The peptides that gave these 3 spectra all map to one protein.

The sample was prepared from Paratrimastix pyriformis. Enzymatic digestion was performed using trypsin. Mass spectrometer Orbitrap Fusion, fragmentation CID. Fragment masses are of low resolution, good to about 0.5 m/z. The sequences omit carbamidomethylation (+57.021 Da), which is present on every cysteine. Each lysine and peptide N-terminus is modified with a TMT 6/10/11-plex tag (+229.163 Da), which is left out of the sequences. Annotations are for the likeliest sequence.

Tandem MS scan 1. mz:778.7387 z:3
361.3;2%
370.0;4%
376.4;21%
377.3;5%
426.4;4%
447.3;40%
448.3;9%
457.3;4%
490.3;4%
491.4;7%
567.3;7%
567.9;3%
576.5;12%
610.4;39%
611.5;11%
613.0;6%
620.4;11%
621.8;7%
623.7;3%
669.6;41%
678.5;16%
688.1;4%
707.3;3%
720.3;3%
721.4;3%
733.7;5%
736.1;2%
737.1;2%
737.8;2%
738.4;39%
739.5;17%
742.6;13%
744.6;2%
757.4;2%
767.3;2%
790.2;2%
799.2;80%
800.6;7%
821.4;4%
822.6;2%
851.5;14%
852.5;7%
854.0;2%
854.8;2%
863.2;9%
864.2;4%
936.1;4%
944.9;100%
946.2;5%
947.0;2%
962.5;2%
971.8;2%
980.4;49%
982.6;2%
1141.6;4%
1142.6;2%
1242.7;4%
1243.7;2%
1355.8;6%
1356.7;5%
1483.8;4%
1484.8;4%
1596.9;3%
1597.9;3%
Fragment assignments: 376.4 [y1]; 447.3 [y2]; 610.4 [y3]; 738.4 [y4]; 851.5 [y5]; 426.4 [y5++]; 490.3 [y6++]; 757.4 [y10++]; 457.3 [b2]; 620.4 [b3]; 707.3 [b4]; 821.4 [b5]; 1141.6 [b7]; 621.8 [b8++]; 1355.8 [b9]; 678.5 [b9++]; 1483.8 [b10]; 742.6 [b10++]; 1596.9 [b11]; 799.2 [b11++]; 863.2 [b12++]; 944.9 [b13++]; 980.4 [b14++]; 720.3 [y4-H2O]; 669.6 [b9-H2O++]; 377.3 [y1 iso1]; 448.3 [y2 iso1]; 611.5 [y3 iso1]; 739.5 [y4 iso1]; 852.5 [y5 iso1]; 1142.6 [b7 iso1]; 1356.7 [b9 iso1]; 1484.8 [b10 iso1]; 1597.9 [b11 iso1]
Best candidate: NIYSNCCTLQIQYAK
Reliability: firm

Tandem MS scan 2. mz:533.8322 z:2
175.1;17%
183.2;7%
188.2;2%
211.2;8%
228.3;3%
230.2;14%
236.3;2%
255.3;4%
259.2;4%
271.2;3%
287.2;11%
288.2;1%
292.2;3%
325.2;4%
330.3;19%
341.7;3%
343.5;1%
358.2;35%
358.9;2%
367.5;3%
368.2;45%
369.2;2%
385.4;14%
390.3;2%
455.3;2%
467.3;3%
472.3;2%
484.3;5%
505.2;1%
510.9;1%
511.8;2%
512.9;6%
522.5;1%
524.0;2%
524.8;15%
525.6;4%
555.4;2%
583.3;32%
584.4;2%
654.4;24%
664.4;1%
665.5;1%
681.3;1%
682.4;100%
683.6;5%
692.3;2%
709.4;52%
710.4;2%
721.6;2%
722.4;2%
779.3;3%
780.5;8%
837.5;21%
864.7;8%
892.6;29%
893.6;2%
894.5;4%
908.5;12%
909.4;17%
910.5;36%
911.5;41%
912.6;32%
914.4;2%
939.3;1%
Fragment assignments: 175.1 [y1]; 385.4 [y3]; 484.3 [y4]; 709.4 [y6]; 780.5 [y7]; 287.2 [b1]; 358.2 [b2]; 583.3 [b4]; 682.4 [b5]; 892.6 [b7]; 271.2 [y2-NH3]; 368.2 [y3-NH3]; 467.3 [y4-NH3]; 259.2 [a1]; 330.3 [a2]; 654.4 [a5]; 524.8 [p-H2O++]; 369.2 [y3-NH3 iso1]; 584.4 [b4 iso1]; 683.6 [b5 iso1]; 710.4 [y6 iso1]; 893.6 [b7 iso1]
Best candidate: GAPQVPIR
Reliability: firm

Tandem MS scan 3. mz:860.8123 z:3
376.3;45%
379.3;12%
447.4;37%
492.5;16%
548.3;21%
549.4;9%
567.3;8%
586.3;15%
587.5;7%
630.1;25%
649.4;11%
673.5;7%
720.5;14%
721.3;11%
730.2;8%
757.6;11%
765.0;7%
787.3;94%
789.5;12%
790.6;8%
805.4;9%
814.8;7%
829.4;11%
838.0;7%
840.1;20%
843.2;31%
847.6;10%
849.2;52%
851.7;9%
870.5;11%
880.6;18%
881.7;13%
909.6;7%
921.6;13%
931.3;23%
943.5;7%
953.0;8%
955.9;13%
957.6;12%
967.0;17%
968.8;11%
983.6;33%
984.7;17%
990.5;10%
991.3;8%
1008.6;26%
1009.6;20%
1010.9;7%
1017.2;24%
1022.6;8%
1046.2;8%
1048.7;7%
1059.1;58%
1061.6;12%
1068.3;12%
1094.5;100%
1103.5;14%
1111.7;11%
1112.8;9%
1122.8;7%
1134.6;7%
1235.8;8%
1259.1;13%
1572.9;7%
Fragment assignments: 376.3 [y1]; 447.4 [y2]; 548.3 [y3]; 649.4 [y4]; 720.5 [y5]; 880.6 [y6]; 1008.6 [y7]; 1235.8 [y9]; 757.6 [b6]; 379.3 [b6++]; 870.5 [b7]; 983.6 [b8]; 492.5 [b8++]; 1111.7 [b9]; 630.1 [b10++]; 673.5 [b11++]; 1572.9 [b13]; 787.3 [b13++]; 931.3 [b15++]; 1017.2 [b17++]; 990.5 [y7-H2O]; 957.6 [b16-H2O++]; 1103.5 [b19++ or y8-H2O]; 549.4 [y3 iso1]; 984.7 [b8 iso1]; 1009.6 [y7 iso1]; 1112.8 [b9 iso1]
Best candidate: SAGLQALIQFSNIQCATTAK
Reliability: firm

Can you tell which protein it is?
Polypyrimidine tract-binding protein 3 (PAPYR_3350, A0ABQ8USK8).

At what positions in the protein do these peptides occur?
GAPQVPIR (82-89), SAGLQALIQFSNIQCATTAK (157-176), NIYSNCCTLQIQYAK (183-197).

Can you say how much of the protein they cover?
43 of 1048 amino acid residues (4%).